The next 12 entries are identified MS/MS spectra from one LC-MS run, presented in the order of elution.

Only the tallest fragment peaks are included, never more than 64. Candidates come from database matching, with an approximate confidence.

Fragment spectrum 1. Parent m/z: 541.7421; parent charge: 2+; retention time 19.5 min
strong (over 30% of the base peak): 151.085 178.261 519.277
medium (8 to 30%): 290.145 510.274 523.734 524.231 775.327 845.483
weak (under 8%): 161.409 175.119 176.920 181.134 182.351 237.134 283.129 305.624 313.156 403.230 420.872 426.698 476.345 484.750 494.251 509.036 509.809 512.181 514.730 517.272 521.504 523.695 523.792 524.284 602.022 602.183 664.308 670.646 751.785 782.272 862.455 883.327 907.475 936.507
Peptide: ETSTM[+15.9949]NIDR
ID confidence: 0.90
Other candidates: none found
Modified residues: oxidation on M5
Protein's organism: Homo sapiens
Fragment matches:
175.119 → y1
290.145 → y2
403.230 → y3
517.272 → y4
664.308 → y5
426.698 → y7++
775.327 → b7-H2O

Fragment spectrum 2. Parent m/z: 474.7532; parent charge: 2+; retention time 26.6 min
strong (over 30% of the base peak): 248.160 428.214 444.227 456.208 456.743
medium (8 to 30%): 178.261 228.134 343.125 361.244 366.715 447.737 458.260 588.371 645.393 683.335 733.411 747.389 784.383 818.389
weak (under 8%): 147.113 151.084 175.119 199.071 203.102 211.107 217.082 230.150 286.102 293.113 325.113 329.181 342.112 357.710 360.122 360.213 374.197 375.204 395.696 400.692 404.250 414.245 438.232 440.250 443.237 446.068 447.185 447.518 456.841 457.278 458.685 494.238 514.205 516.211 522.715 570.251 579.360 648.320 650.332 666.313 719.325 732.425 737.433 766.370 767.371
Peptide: ESSGINITK
ID confidence: 0.99
Other candidates: none found
Modified residues: none
Protein's organism: Homo sapiens
Fragment matches:
147.113 → y1
248.160 → y2
361.244 → y3
588.371 → y5
645.393 → y6
732.425 → y7
366.715 → y7++
217.082 → b2
230.150 → y2-H2O
457.278 → y4-H2O
458.260 → y4-NH3
357.710 → y7-H2O++
199.071 → b2-H2O
286.102 → b3-H2O
343.125 → b4-H2O
456.208 → b5-H2O
570.251 → b6-H2O
683.335 → b7-H2O
784.383 → b8-H2O
228.134 → IN internal
329.181 → NIT internal

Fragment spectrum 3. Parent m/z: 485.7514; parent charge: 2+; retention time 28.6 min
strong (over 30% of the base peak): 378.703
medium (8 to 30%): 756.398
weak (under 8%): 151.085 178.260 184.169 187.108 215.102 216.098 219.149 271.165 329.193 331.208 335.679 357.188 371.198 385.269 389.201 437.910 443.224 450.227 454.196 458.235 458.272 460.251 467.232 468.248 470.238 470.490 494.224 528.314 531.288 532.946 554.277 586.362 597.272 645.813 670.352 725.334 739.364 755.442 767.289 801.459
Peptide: DVPQAEVGR
ID confidence: 0.99
Other candidates: none found
Modified residues: none
Protein's organism: Homo sapiens
Fragment matches:
331.208 → y3
460.251 → y4
531.288 → y5
756.398 → y7
378.703 → y7++
215.102 → b2
739.364 → b7
443.224 → y4-NH3
494.224 → b5-NH3
187.108 → a2

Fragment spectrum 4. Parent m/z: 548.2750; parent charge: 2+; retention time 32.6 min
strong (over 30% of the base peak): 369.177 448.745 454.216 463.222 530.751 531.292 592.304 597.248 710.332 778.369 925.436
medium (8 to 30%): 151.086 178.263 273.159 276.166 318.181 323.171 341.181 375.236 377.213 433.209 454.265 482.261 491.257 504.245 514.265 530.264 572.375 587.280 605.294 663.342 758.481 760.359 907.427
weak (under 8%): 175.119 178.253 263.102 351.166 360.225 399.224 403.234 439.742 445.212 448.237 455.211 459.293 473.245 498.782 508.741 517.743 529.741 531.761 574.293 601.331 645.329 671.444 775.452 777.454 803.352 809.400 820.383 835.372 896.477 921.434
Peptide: AVFDATNTTR
ID confidence: 0.99
Other candidates: none found
Modified residues: none
Fragment matches:
175.119 → y1
276.166 → y2
377.213 → y3
491.257 → y4
592.304 → y5
663.342 → y6
778.369 → y7
925.436 → y8
463.222 → y8++
318.181 → b3
433.209 → b4
504.245 → b5
605.294 → b6
820.383 → b8
921.434 → b9
473.245 → y4-H2O
574.293 → y5-H2O
645.329 → y6-H2O
323.171 → y6-H2O++
760.359 → y7-H2O
907.427 → y8-H2O
454.216 → y8-H2O++
587.280 → b6-H2O
803.352 → b8-NH3
263.102 → FD internal

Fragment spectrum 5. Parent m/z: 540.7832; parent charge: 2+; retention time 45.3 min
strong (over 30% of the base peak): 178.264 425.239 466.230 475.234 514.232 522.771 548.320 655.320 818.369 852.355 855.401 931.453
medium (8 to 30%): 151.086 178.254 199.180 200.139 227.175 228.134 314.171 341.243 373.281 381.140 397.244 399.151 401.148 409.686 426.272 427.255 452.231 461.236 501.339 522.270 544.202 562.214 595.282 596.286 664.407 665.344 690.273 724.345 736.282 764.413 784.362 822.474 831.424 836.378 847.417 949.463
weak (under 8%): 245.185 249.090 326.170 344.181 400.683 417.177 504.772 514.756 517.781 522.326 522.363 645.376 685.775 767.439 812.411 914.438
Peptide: EEGTYQKLL
ID confidence: 0.99
Other candidates: none found
Modified residues: none
Protein's organism: Homo sapiens
Fragment matches:
245.185 → y2
373.281 → y3
501.339 → y4
664.407 → y5
822.474 → y7
836.378 → b7
949.463 → b8
475.234 → b8++
399.151 → b4-H2O
562.214 → b5-H2O
690.273 → b6-H2O
818.369 → b7-H2O
409.686 → b7-H2O++
931.453 → b8-H2O
466.230 → b8-H2O++
Apparently also in the isolation window: IIAEPGRYY (2+, m/z 541.29): b2 227.175, b4 427.255, y5 655.320, y6 784.362, y7 855.401

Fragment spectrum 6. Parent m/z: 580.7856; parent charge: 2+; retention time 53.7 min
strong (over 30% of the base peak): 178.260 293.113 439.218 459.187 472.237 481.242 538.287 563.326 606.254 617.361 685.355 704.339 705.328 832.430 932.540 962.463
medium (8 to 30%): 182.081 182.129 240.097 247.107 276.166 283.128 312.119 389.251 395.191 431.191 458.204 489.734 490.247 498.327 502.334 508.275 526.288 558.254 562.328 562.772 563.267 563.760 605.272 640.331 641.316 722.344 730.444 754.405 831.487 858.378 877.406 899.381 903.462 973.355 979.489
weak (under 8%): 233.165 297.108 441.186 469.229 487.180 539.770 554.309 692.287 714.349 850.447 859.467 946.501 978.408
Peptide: QEAFFVKEY
ID confidence: 0.99
Other candidates: none found
Modified residues: none
Protein's organism: Homo sapiens
Fragment matches:
182.081 → y1
439.218 → y3
538.287 → y4
685.355 → y5
832.430 → y6
903.462 → y7
722.344 → b6
850.447 → b7
979.489 → b8
490.247 → b8++
293.113 → y2-H2O
240.097 → b2-H2O
312.119 → b3-NH3
458.204 → b4-H2O
459.187 → b4-NH3
605.272 → b5-H2O
606.254 → b5-NH3
704.339 → b6-H2O
705.328 → b6-NH3
962.463 → b8-NH3
481.242 → b8-H2O++

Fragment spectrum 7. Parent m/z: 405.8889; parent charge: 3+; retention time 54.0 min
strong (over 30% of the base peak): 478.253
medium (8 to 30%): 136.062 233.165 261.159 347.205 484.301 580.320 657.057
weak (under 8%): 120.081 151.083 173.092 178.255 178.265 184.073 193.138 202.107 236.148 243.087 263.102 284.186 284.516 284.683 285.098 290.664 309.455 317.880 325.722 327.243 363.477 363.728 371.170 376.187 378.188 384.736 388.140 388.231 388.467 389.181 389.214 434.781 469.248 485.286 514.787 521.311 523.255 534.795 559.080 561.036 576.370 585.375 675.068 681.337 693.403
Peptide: FIFDLPAHQK
ID confidence: 0.90
Other candidates: none found
Modified residues: none
Protein's organism: Homo sapiens
Fragment matches:
580.320 → y5
290.664 → y5++
693.403 → y6
347.205 → y6++
478.253 → y8++
534.795 → y9++
261.159 → b2
523.255 → b4
469.248 → y8-H2O++
233.165 → a2
263.102 → FD internal
376.187 → IFD internal
120.081 → imm F

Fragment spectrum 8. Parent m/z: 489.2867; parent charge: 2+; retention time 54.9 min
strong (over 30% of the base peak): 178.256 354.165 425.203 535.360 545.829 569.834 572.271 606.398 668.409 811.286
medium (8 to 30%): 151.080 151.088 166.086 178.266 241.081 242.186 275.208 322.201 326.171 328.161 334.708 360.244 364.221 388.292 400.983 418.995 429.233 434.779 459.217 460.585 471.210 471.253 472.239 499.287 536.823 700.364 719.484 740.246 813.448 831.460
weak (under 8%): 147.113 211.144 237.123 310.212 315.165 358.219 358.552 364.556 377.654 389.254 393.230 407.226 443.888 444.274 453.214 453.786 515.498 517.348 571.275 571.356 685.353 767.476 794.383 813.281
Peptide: EEIAFLKK
ID confidence: 0.99
Other candidates: none found
Modified residues: none
Fragment matches:
147.113 → y1
275.208 → y2
388.292 → y3
535.360 → y4
606.398 → y5
719.484 → y6
360.244 → y6++
831.460 → b7
517.348 → y4-H2O
241.081 → b2-H2O
354.165 → b3-H2O
425.203 → b4-H2O
572.271 → b5-H2O
685.353 → b6-H2O
813.448 → b7-H2O
407.226 → b7-H2O++
389.254 → FLK internal

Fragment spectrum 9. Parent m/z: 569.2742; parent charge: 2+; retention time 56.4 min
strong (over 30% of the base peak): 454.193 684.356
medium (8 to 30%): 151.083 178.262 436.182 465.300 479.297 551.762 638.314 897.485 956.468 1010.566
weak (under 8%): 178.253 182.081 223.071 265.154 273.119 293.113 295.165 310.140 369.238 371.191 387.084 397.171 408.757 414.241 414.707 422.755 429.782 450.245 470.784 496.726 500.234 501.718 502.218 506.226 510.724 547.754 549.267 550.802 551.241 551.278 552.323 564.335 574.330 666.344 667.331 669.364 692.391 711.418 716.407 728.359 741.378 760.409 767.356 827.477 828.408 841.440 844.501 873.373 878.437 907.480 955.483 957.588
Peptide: QELEALGSQY
ID confidence: 0.99
Other candidates: none found
Modified residues: none
Protein's organism: Homo sapiens
Fragment matches:
182.081 → y1
310.140 → y2
397.171 → y3
454.193 → y4
638.314 → y6
767.356 → y7
371.191 → b3
500.234 → b4
684.356 → b6
741.378 → b7
828.408 → b8
956.468 → b9
293.113 → y2-NH3
436.182 → y4-H2O
549.267 → y5-H2O
666.344 → b6-H2O
667.331 → b6-NH3
273.119 → GSQ internal
Apparently also in the isolation window: KIADRFLLY (2+, m/z 569.83): y2 295.165, y5 711.418, b7 844.501, y7 897.485, b8 957.588, y8 1010.566

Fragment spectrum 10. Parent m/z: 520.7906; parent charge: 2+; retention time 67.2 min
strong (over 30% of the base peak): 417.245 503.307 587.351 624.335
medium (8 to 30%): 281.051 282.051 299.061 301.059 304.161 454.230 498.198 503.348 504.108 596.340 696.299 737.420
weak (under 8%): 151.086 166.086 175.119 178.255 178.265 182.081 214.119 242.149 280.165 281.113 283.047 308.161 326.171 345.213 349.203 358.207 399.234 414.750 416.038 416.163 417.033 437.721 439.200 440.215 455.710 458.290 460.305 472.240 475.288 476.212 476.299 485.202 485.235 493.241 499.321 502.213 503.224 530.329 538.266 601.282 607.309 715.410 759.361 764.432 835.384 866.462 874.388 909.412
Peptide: [-17.0265]-QTIQGILER
ID confidence: 0.99
Other candidates: none found
Modified residues: cyclisation to pyroglutamate on the N-terminus
Protein's organism: Homo sapiens
Fragment matches:
175.119 → y1
304.161 → y2
417.245 → y3
530.329 → y4
587.351 → y5
715.410 → y6
358.207 → y6++
414.750 → y7++
326.171 → b3
454.230 → b4
624.335 → b6
737.420 → b7
866.462 → b8
399.234 → y3-H2O
349.203 → y6-H2O++
308.161 → b3-H2O
493.241 → b5-H2O
607.309 → b6-NH3
596.340 → a6
242.149 → IQ internal

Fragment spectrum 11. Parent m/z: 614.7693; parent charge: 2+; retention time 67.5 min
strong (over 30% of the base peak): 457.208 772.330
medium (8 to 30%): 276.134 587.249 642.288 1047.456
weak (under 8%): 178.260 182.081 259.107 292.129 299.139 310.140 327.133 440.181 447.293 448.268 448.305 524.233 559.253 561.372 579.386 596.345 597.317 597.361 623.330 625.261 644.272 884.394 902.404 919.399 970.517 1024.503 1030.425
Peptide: YYPYGQFQY
ID confidence: 0.99
Other candidates: none found
Modified residues: none
Protein's organism: Homo sapiens
Fragment matches:
182.081 → y1
310.140 → y2
457.208 → y3
642.288 → y5
902.404 → y7
327.133 → b2
587.249 → b4
644.272 → b5
772.330 → b6
919.399 → b7
1047.456 → b8
292.129 → y2-H2O
440.181 → y3-NH3
625.261 → y5-NH3
1030.425 → b8-NH3
299.139 → a2
559.253 → a4
276.134 → QF internal

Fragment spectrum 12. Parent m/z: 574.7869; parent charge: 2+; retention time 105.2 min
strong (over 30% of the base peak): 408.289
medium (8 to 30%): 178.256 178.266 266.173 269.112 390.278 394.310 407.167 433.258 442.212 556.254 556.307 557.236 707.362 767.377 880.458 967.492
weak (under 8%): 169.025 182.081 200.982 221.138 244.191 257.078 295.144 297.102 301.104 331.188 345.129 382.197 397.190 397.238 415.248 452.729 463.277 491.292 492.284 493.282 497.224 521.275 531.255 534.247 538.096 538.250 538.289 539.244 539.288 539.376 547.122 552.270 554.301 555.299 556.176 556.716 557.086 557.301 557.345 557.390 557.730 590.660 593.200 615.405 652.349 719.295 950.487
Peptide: FFFPLDLSY
ID confidence: 0.99
Other candidates: none found
Modified residues: none
Protein's organism: Homo sapiens
Fragment matches:
182.081 → y1
269.112 → y2
382.197 → y3
497.224 → y4
707.362 → y6
295.144 → b2
442.212 → b3
652.349 → b5
767.377 → b6
880.458 → b7
967.492 → b8

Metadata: The material is from Homo sapiens. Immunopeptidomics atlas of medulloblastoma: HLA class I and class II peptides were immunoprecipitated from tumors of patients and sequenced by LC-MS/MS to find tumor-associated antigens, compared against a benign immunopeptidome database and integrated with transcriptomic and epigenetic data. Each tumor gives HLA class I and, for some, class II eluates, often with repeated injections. Recorded for this sample: material: brain tumor tissue; clinical group: medulloblastoma; extract: HLA class I immunoprecipitation (W6/32). Protease digestion: not performed. The instrument was Orbitrap Fusion Lumos, and the fragmentation method was CID.